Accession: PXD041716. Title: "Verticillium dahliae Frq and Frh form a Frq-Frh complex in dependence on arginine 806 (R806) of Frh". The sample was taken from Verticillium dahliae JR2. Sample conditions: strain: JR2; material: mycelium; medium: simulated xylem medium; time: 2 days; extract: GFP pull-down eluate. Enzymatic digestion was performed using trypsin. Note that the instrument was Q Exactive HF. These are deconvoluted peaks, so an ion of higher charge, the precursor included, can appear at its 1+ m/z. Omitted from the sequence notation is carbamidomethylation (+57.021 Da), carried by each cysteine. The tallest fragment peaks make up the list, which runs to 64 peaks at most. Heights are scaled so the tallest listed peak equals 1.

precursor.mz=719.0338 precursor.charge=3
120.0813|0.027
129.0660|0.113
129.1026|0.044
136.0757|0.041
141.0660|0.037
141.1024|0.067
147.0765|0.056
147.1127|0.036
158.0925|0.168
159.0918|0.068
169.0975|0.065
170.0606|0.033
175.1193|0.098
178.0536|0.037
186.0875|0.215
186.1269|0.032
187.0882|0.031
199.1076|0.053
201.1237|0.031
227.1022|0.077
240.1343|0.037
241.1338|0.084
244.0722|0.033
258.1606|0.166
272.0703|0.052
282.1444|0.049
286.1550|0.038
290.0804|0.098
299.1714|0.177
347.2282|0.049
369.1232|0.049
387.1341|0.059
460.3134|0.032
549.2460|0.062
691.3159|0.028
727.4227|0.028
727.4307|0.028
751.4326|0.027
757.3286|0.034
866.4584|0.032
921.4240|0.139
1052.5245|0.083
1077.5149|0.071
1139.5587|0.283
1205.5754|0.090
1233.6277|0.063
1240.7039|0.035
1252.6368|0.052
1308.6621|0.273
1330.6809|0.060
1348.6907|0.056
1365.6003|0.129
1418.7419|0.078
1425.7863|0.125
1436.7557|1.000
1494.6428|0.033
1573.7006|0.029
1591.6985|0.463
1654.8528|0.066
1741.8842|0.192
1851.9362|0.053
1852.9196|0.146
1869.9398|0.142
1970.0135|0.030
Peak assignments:
- y1, 175.1193
- y6, 727.4227
- y11, 1240.7039
- y13, 1425.7863
- y15, 1654.8528
- y16, 1741.8842
- y17, 1869.9398
- b2, 286.1550
- b17, 1851.9362
- y1-NH3, 158.0925
- y17-NH3, 1852.9196
- a2, 258.1606
- imm W, 159.0918
Match: WVQSNDNATIAIDRPVAER
How sure: fairly high
Calculated mass: 2154.0818 Da
Protein: E3 ubiquitin ligase complex SCF subunit (BJF96_g1780, A0A2J8FKD4)
Measured neutral mass: 2154.080 Da
Order not fixed by the main ion series: W1-V2, N5-D6, N7-A8, T9-D13, R14-A17